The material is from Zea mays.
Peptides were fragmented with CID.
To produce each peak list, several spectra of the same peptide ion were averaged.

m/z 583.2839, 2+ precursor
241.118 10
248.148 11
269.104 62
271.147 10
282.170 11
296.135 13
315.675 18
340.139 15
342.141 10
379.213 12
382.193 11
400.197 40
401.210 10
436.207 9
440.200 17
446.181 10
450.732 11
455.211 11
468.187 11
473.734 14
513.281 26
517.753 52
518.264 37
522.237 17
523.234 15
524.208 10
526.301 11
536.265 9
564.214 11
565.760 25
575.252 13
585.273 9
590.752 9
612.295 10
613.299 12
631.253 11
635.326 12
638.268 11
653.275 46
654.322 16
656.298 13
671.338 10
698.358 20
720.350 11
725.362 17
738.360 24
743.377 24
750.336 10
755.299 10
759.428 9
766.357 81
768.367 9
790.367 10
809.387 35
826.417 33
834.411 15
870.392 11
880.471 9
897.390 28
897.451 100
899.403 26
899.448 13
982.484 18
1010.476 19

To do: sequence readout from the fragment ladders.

Precursor neutral mass is 1164.553 Da (m/z 583.2839, charge state 2+).

Start at 19.018 (water plus a proton) and follow the y series from the C-terminus:
y ion 400.197: +381.179 = an open gap
y ion 513.281: +113.084 = L/I
y ion 698.358: +185.077 = maybe A + N, or G + Q; order not shown
y ion 826.417: +128.059 = Q
y ion 897.451: +71.034 = A
Taking the last y ion from MH+ leaves 268.11 = maybe H + M; order not shown

We read the b series from the N-terminus, starting from a proton (1.007):
b2 269.104: +268.097 = maybe H + M; order not shown
b3 340.139: +71.035 = A
b4 468.187: +128.048 = Q
b6 653.275: +185.088 = maybe A + N, or G + Q; order not shown
b7 766.357: +113.082 = L/I
b8 897.390: +131.033 = M
b9 1010.476: +113.086 = L/I
Last b ion to MH+ minus water: 137.07 = H

Result: [gap 268.097]AQ[gap 185.088]LMLH, incomplete where a mass is shown. L stands for leucine or isoleucine, which have the same mass.

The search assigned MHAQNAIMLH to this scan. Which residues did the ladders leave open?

MH accounts for the 268.097 gap (calc. 268.099).
NA accounts for the 185.088 gap (calc. 185.080).
Calculated mass 1164.553 Da; observed 1164.553 Da.

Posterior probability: 99%
Labelled peaks:
y3	400.197
y4	513.281
y6	698.358
y7	826.417
y8	897.451
y9++	517.753
b2	269.104
b3	340.139
b4	468.187
b6	653.275
b7	766.357
b8	897.390
b9	1010.476
y7-NH3	809.387
b8-H2O++	440.200
a7	738.360
a9	982.484
y9++ iso1	518.264